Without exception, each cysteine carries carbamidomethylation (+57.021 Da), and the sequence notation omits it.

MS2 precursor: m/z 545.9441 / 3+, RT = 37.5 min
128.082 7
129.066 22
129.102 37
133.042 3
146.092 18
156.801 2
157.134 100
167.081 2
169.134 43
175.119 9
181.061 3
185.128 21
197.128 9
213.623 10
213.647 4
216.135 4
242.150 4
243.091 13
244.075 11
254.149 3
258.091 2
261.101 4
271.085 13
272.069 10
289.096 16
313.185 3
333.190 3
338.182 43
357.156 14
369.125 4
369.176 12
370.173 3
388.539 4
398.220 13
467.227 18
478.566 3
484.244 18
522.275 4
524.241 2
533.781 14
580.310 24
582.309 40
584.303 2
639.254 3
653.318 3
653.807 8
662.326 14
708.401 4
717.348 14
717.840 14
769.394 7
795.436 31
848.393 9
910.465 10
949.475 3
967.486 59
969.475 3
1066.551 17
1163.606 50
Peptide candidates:
1. AIQCPVGDSKIEYR (prob. 99%)
Molecular formula: C70H114N20O23S | Theoretical neutral mass: 1634.8086 Da | Intensity explained: 77% | Source protein: Uncharacterized protein (DPMN_131114, A0A9D4H414) | Observed mass: 1634.810 Da | Order taken from the database: A1-I2
Annotated peaks:
ion	m/z
y1	175.119
y2	338.182
y3	467.227
y4	580.310
y5	708.401
y6	795.436
y6²⁺	398.220
y7	910.465
y8	967.486
y8²⁺	484.244
y9	1066.551
y9²⁺	533.781
y10	1163.606
y10²⁺	582.309
y11²⁺	662.326
b2	185.128
b3	313.185
y8-H2O	949.475
y11-H2O²⁺	653.318
y11-NH3²⁺	653.807
y12-H2O²⁺	717.348
y12-NH3²⁺	717.840
a2	157.134
internal PV-CO	169.134
internal PV	197.128
internal SK	216.135
internal IQ	242.150
internal PVG	254.149
internal CP	258.091
internal QC-CO	261.101
internal QC	289.096
internal CPV	357.156
internal PVGD	369.176
internal PVGDSK	584.303
C(cam) immonium	133.042

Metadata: Species of origin: Dreissena polymorpha. Digestion was done with trypsin. For these measurements the instrument was Q Exactive.